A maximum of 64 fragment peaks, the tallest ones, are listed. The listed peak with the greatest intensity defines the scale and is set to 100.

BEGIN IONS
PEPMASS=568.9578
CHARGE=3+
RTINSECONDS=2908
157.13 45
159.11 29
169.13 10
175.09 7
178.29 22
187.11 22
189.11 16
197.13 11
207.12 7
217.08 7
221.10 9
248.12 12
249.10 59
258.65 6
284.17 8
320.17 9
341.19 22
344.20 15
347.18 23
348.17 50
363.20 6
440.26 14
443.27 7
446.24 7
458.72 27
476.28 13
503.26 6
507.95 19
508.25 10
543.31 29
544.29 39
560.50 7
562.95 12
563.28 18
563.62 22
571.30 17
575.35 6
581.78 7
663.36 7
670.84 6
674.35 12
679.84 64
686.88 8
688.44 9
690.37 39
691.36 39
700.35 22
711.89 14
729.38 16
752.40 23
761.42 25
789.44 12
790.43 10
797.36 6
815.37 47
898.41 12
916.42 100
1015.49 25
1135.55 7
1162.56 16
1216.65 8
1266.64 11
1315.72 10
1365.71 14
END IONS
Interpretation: unassigned

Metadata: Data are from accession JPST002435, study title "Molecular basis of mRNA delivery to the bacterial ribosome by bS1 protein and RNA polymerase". Species of origin: Escherichia coli. Sample conditions: fraction: peptide SEC fraction 10. The enzyme used for digestion was trypsin. Fragmentation was carried out by HCD, with Orbitrap Fusion Lumos as the instrument.